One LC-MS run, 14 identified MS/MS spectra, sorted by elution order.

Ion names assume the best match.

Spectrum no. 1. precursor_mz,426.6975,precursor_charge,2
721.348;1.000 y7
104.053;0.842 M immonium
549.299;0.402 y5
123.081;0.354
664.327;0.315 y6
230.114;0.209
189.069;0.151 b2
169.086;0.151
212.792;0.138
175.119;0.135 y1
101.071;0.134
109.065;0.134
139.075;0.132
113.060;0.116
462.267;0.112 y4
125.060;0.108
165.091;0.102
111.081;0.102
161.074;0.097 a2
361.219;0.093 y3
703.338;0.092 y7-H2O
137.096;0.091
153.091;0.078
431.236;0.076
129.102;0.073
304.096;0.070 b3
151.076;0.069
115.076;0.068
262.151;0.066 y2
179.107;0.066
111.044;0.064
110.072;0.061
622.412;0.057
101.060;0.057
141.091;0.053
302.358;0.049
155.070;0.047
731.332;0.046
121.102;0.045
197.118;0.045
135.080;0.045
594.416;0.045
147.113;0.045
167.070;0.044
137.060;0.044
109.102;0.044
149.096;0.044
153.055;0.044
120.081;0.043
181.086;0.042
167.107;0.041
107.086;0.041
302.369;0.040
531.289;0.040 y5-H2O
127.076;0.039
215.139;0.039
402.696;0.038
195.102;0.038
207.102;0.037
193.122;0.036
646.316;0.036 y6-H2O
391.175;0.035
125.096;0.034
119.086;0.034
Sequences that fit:
1. MGDSTVSR - 0.99
Calculated mass: 851.3807 Da | Source protein: Protein RecA (recA, Q05358) | Location: 28-35 | Taxon: Legionella pneumophila | Stretches of unproven order: none

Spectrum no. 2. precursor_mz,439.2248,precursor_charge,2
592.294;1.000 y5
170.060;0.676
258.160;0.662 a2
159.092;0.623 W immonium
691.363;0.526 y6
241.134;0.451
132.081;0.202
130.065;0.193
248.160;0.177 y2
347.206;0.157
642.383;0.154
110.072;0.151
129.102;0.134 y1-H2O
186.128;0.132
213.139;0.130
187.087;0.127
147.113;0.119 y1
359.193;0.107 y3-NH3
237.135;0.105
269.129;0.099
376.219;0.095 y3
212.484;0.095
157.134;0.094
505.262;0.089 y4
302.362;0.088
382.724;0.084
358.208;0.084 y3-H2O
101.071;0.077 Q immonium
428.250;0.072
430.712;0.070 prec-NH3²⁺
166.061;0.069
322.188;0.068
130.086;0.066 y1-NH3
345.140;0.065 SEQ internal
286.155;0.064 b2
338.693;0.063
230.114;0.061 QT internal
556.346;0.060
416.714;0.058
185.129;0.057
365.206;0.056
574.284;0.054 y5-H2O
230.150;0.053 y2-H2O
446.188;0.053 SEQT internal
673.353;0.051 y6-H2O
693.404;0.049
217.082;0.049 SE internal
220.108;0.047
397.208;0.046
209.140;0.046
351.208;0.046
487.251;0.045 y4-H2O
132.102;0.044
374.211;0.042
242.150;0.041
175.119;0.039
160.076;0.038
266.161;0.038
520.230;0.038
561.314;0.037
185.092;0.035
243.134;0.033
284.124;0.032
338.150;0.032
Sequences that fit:
1. WVSEQTK - 0.99
Calculated mass: 876.4341 Da | Stretches of unproven order: none

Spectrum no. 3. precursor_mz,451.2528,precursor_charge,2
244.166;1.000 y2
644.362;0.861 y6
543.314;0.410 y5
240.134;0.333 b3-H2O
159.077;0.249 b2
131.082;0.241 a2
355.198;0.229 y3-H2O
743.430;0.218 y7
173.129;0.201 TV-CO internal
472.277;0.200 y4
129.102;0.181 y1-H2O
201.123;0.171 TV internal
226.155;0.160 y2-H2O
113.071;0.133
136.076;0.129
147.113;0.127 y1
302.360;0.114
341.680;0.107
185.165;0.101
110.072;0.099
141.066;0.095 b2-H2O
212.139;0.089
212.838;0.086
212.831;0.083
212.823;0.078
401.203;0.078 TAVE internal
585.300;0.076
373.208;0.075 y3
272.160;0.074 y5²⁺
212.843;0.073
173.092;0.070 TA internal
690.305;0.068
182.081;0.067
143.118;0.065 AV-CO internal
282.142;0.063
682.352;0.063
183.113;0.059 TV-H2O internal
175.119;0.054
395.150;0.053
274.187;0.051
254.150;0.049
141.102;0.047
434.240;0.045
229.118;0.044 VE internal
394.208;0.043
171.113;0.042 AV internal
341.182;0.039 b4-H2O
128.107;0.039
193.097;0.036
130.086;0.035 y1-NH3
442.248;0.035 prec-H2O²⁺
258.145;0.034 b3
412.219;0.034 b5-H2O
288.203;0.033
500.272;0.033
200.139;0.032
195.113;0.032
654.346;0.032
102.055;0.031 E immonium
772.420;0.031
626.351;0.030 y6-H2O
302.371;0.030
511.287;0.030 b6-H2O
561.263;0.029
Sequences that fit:
1. GTVTAVEPK - 0.99
Calculated mass: 900.4916 Da | Stretches of unproven order: G1-T2

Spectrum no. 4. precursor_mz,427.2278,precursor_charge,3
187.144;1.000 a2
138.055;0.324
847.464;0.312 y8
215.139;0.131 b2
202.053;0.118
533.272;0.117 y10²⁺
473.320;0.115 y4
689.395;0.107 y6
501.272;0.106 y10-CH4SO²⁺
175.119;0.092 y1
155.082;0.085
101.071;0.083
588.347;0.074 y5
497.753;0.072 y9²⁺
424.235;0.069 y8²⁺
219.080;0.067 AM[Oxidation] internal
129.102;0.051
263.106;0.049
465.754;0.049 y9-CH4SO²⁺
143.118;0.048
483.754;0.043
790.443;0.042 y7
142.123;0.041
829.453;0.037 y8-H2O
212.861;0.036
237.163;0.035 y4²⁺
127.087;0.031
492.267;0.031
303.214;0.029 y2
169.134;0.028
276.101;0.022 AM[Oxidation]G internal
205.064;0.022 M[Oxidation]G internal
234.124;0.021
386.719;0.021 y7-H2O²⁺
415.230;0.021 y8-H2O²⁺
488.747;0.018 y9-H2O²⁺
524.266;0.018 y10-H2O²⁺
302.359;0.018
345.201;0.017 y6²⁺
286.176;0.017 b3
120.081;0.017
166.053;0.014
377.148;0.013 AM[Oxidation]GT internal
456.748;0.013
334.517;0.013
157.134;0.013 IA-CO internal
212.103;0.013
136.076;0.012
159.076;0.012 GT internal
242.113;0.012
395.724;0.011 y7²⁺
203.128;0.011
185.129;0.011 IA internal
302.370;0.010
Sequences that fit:
1. TIAM[Oxidation]GTTDGLKR - 0.99
Calculated mass: 1278.6602 Da | Source protein: ATP synthase subunit beta (atpD, Q5ZRA1) | Location: 52-63 | Taxon: Legionella pneumophila | Stretches of unproven order: T1-I2, G9-L10

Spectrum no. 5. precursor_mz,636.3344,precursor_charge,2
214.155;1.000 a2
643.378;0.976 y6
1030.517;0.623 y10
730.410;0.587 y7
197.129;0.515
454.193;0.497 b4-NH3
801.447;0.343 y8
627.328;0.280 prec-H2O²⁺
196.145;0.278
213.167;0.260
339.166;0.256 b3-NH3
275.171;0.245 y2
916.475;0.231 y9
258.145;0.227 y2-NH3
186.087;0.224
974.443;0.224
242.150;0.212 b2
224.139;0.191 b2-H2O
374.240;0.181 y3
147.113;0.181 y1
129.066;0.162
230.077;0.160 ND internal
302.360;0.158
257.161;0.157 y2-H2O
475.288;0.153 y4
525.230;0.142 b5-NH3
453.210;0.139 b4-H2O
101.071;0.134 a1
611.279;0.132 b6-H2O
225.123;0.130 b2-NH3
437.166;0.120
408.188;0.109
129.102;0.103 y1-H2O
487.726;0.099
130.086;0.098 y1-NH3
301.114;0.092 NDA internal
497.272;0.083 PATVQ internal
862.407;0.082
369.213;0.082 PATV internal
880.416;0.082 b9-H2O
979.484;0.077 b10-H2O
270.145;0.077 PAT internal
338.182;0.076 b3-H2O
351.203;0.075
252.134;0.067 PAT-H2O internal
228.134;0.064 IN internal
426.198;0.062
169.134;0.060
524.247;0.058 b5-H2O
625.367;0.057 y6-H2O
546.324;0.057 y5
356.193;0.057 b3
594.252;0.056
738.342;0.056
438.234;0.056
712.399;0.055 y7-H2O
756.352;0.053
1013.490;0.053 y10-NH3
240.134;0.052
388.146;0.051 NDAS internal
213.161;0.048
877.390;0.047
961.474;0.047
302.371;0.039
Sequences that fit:
1. QINDASPATVQK - 0.99
Calculated mass: 1270.6517 Da | Stretches of unproven order: Q1-I2

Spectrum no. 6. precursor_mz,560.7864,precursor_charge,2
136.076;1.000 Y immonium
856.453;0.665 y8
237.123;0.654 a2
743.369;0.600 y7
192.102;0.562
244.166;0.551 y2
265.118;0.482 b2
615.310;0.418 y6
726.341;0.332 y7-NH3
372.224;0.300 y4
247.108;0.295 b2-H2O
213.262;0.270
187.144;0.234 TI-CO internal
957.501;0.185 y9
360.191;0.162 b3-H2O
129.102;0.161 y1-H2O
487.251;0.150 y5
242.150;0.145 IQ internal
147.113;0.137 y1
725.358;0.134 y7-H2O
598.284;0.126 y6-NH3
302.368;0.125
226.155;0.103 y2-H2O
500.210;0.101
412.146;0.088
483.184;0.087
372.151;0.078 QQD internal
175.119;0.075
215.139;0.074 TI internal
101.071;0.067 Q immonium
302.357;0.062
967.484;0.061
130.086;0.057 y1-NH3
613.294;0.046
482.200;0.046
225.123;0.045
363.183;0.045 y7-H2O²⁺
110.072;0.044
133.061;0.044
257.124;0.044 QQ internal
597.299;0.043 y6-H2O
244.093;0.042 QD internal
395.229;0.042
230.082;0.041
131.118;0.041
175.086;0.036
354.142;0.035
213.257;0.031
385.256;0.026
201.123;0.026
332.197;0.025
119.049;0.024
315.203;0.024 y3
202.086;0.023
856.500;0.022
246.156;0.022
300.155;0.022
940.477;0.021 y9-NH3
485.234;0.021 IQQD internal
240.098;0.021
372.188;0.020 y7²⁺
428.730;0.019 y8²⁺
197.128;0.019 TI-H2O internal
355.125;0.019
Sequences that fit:
1. YTIQQDGAPK - 0.99
Calculated mass: 1119.5560 Da | Stretches of unproven order: none

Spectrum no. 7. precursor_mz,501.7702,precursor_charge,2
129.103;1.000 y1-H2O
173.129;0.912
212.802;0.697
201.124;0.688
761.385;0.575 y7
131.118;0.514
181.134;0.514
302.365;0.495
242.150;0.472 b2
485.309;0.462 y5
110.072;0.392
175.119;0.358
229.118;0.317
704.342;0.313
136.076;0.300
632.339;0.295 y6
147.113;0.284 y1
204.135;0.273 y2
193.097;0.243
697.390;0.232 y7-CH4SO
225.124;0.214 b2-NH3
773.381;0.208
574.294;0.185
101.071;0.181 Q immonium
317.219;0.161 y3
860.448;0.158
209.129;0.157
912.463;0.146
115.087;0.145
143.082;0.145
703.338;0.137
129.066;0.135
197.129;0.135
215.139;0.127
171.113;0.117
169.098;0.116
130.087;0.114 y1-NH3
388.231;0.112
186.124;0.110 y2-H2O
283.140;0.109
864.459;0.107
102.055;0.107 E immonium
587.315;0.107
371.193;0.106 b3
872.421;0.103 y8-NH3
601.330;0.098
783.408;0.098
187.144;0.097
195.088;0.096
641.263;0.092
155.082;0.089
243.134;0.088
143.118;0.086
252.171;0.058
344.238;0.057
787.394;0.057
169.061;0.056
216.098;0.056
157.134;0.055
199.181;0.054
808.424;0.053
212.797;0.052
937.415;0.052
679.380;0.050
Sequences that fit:
1. LQEM[Oxidation]PALGK - 0.99
Calculated mass: 1001.5216 Da | Stretches of unproven order: L1-Q2, P5-A6

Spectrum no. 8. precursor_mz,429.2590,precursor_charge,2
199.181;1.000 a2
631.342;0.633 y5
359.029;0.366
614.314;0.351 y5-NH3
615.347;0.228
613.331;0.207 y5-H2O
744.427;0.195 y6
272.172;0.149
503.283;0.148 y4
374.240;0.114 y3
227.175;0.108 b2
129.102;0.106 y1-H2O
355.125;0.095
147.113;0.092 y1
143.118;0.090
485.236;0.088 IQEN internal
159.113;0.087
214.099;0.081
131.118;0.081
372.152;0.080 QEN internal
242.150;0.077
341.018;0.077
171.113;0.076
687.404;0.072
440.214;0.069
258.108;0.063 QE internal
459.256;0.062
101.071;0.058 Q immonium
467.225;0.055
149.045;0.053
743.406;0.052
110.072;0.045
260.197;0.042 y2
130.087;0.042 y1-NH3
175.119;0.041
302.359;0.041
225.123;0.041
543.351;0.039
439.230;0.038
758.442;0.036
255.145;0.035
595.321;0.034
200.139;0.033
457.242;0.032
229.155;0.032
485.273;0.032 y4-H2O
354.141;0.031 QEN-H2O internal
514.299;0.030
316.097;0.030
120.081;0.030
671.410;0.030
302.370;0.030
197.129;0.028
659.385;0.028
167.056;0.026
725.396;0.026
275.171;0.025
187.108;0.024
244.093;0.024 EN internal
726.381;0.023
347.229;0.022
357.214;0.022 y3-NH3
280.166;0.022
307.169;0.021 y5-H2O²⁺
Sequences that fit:
1. LIQENIK - 0.99
Calculated mass: 856.5018 Da | Source protein: ATP-dependent Clp protease ATP-binding subunit ClpA (clpA, A0AAN5Q503) | Location: 712-718 | Taxon: Legionella pneumophila | Stretches of unproven order: none
Another precursor seems to contribute: VAAEVIAGK (2+, m/z 429.26): b2 171.11, b3 242.15, y3 275.17, y7 687.40, y8 758.44

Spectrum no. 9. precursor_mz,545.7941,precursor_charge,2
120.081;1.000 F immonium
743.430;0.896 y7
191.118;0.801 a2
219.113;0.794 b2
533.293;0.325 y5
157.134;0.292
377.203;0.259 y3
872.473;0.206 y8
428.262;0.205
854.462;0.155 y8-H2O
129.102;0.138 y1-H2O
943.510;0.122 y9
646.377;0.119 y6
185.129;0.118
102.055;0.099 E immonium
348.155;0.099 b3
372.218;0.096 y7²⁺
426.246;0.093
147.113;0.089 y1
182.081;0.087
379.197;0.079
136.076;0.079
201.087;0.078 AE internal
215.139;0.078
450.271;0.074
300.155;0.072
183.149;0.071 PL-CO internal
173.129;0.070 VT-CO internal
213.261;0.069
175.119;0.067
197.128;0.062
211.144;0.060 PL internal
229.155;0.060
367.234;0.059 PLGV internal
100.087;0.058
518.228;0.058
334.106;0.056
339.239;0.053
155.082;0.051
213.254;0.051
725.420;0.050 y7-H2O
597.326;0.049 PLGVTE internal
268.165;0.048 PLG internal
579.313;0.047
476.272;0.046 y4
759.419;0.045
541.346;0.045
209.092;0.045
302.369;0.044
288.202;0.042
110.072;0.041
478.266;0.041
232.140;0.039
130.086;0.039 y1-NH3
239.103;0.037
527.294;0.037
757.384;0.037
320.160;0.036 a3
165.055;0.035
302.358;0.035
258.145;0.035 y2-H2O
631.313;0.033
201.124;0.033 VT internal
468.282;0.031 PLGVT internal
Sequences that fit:
1. FAEPLGVTEK - 0.99
Calculated mass: 1089.5706 Da | Stretches of unproven order: T8-E9

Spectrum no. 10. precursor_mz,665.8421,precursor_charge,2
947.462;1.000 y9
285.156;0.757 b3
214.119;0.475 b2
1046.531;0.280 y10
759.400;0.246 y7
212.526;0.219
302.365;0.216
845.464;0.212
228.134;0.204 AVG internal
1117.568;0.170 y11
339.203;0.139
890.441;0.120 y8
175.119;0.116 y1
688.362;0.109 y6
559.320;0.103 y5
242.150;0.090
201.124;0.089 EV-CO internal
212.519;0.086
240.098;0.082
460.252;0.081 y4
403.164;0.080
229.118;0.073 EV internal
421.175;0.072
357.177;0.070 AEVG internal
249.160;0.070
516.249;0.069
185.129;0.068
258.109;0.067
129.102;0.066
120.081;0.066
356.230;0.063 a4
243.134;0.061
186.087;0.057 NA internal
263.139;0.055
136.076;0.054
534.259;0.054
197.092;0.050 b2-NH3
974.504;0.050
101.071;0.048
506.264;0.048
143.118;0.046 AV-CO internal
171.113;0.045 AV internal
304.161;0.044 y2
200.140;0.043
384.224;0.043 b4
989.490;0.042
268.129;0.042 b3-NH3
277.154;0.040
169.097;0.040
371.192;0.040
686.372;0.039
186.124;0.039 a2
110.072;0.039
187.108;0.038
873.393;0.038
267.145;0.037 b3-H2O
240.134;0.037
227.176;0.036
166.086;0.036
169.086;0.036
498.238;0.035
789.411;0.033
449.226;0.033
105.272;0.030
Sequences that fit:
1. VNAVGMAEVGVER - 0.99
Calculated mass: 1329.6711 Da | Stretches of unproven order: V1-N2, G10-V11

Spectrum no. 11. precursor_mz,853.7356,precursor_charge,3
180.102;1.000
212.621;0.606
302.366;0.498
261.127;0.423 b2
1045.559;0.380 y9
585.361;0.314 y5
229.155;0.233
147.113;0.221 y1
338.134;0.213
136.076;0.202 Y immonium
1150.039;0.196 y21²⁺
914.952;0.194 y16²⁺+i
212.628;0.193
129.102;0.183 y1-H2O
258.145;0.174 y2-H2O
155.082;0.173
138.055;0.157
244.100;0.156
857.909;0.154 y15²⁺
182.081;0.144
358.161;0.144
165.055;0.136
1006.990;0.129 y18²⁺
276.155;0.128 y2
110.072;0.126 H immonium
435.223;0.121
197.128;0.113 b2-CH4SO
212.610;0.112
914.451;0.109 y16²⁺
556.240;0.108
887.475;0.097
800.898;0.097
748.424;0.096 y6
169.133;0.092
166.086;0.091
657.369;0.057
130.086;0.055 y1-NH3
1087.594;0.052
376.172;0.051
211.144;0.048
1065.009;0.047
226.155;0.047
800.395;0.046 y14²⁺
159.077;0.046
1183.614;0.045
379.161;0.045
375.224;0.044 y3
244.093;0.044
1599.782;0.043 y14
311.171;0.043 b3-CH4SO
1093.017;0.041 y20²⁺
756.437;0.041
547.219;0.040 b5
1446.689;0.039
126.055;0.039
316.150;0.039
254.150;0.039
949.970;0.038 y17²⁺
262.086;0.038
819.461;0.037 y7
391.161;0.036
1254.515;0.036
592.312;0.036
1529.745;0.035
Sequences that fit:
1. IM[Oxidation]NGDNALDASC[Carbamidomethyl]VHPEAYPLVEK - 0.99
Calculated mass: 2558.1781 Da | Stretches of unproven order: I1-M2, G4-D5, A10-H14, P15-E16, P19-L20

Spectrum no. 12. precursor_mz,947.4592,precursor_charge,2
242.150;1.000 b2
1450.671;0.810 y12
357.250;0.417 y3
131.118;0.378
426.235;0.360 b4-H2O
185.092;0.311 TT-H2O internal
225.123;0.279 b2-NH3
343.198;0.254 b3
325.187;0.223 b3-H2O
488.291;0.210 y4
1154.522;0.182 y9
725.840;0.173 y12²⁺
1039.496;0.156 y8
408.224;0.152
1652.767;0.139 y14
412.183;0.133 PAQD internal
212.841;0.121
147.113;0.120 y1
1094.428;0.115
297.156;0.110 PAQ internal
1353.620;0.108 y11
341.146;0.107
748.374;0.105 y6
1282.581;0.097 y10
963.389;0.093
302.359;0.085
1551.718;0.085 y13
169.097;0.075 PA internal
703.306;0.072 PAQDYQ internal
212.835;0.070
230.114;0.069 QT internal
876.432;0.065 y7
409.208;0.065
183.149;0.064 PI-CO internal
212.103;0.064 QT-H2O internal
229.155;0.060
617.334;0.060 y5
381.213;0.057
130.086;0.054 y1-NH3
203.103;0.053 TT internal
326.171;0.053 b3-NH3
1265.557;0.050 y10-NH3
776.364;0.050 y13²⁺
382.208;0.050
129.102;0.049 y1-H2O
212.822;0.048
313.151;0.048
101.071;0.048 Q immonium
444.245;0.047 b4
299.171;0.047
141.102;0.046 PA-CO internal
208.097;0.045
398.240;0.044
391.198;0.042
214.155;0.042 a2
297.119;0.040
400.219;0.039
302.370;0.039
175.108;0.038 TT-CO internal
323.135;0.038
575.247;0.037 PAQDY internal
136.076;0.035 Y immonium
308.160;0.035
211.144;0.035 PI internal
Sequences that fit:
1. LQTTPAQDYQMEMPIK - 0.99
Calculated mass: 1892.9012 Da | Stretches of unproven order: L1-Q2, P14-I15

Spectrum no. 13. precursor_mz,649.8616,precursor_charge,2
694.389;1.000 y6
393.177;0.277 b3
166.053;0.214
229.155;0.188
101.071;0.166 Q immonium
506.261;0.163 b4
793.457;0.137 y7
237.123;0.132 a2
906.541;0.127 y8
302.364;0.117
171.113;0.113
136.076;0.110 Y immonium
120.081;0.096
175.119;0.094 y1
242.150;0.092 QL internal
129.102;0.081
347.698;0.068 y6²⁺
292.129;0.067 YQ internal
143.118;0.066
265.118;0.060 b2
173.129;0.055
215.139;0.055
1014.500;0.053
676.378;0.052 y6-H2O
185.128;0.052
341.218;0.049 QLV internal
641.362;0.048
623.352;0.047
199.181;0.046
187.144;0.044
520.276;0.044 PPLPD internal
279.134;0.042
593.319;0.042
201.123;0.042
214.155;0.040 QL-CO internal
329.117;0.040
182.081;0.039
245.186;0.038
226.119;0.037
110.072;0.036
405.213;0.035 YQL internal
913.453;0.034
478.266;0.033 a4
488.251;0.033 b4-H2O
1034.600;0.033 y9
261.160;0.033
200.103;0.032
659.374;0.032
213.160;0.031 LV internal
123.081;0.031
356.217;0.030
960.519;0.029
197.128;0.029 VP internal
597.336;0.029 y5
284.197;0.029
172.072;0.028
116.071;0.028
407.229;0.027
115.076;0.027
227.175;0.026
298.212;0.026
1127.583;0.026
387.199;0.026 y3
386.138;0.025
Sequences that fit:
1. TYQLVPPLPDR - 0.99
Calculated mass: 1297.7030 Da | Stretches of unproven order: T1-Y2, P7-L8, P9-D10

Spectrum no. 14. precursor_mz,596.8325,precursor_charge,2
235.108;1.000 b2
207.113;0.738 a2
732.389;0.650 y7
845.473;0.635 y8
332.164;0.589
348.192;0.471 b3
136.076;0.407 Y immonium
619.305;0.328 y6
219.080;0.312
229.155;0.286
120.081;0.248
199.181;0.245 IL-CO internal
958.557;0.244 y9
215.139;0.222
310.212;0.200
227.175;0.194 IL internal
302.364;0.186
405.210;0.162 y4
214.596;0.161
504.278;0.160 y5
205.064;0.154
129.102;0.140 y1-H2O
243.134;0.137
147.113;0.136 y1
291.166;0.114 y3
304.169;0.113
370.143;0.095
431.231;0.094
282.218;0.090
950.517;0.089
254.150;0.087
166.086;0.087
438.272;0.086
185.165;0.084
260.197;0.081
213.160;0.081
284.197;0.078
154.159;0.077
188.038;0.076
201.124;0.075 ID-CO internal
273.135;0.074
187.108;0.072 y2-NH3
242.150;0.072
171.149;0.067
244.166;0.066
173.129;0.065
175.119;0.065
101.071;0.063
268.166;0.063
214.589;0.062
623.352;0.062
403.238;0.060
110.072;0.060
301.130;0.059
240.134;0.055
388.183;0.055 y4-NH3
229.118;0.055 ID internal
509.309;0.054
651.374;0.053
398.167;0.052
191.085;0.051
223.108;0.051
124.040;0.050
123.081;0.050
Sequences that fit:
1. AYILIDVNSGK - 0.99
Calculated mass: 1191.6499 Da | Stretches of unproven order: A1-Y2, S9-G10

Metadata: The sample material stems from Legionella pneumophila. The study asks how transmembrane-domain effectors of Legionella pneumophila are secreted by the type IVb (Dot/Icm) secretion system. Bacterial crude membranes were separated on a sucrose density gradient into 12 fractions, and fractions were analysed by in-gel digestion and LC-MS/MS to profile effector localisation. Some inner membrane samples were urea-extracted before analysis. Protease used: trypsin. Mass spectrometer Q Exactive, fragmentation HCD.